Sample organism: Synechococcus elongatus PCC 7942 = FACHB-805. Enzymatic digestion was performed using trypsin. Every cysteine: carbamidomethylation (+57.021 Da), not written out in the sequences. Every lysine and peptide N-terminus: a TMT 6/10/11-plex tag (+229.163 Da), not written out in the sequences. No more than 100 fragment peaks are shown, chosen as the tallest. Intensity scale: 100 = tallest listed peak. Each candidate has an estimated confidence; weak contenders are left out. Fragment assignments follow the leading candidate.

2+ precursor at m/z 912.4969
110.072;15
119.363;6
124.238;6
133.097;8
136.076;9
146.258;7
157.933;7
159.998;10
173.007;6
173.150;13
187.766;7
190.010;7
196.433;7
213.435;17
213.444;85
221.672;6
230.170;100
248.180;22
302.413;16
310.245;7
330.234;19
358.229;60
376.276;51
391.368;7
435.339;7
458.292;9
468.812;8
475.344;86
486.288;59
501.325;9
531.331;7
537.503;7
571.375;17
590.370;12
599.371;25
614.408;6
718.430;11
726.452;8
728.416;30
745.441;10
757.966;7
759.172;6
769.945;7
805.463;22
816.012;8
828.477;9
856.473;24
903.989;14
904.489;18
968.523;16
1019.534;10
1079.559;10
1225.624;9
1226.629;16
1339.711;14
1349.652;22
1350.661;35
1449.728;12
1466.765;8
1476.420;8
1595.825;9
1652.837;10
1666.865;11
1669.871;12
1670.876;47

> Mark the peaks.
376.276 -> y_1, 475.344 -> y_2, 590.370 -> y_3, 718.430 -> y_4, 805.463 -> y_5, 968.523 -> y_6, 1225.624 -> y_8, 1466.765 -> y_10, 358.229 -> b_1, 486.288 -> b_2, 599.371 -> b_3, 728.416 -> b_4, 856.473 -> b_5, 1019.534 -> b_6, 1349.652 -> b_9, 1079.559 -> y_7-NH3, 330.234 -> a_1, 458.292 -> a_2, 571.375 -> a_3, 828.477 -> a_5, 903.989 -> prec-NH3++, 136.076 -> immonium Y, 230.170 -> tag ion, 904.489 -> prec-NH3++ isotope, 1350.661 -> b_9 isotope

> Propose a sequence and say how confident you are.
QQIEQYSQDVK
Confidence: almost certain
Other candidates: none

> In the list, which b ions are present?
b1, b2, b3, b4, b5, b6 and b9.